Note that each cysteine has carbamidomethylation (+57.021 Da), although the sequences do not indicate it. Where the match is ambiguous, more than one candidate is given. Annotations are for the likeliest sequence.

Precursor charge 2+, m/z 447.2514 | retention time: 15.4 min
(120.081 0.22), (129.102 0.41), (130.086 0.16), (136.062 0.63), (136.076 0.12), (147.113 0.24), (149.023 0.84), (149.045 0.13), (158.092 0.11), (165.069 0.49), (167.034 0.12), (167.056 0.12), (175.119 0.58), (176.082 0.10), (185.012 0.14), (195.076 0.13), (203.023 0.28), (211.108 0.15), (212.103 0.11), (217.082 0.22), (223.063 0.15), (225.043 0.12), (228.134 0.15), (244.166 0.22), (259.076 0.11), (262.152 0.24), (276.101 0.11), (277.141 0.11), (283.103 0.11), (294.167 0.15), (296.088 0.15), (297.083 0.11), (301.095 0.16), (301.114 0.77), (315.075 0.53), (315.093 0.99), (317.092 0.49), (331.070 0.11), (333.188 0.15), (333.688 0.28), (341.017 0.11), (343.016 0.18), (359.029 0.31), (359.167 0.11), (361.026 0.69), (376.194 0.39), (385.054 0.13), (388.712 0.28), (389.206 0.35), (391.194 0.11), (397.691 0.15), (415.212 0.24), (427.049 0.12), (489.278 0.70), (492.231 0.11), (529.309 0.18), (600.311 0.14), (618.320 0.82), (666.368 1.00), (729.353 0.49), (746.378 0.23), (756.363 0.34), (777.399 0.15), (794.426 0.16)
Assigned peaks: y5 at 529.31; y6 at 666.37; y6++ at 333.69; y7 at 794.43; b2 at 228.13; y7-NH3 at 777.40; y7-H2O++ at 388.71; y7-NH3++ at 389.21; b2-NH3 at 211.11
First choice: VQHRPSGL
Chance of being right: 50%
Other contenders: anything else (prob. 50%)

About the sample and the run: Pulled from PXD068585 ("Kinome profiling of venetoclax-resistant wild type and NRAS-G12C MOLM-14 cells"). Species: Homo sapiens. Sample details: strain: MOLM-14; material: cells; genotype: NRAS G12C; extract: multiplexed kinase inhibitor bead enrichment. Cleaved with trypsin. These are HCD spectra acquired on Q Exactive HF.